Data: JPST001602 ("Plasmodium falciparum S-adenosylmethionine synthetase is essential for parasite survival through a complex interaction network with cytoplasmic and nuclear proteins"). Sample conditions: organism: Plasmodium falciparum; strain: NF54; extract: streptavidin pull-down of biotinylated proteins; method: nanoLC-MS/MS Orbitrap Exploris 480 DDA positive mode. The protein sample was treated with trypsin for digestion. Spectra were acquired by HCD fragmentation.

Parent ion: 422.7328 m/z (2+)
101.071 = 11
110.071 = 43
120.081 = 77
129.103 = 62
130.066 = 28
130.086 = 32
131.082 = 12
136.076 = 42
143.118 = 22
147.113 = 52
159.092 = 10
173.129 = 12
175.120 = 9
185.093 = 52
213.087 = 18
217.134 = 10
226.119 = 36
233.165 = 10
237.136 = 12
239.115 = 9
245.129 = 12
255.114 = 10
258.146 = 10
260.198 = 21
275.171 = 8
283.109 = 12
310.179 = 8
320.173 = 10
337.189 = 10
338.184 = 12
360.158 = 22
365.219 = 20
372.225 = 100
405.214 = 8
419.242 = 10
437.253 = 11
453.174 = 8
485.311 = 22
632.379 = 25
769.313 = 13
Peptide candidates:
1. DPFLPQK, 99%
Theoretical neutral mass: 843.4491 Da
Cleavages seen: 6 of 6
Order not fixed by the main ion series: none
Assignments:
y1 147.113
y2 275.171
y3 372.225
y4 485.311
y5 632.379
y6++ 365.219
b2 213.087
b3 360.158
y1-H2O 129.103
y1-NH3 130.086
y2-NH3 258.146
a2 185.093
int PF-CO 217.134
int PQ 226.119
int PF 245.129
imm. Q 101.071
imm. F 120.081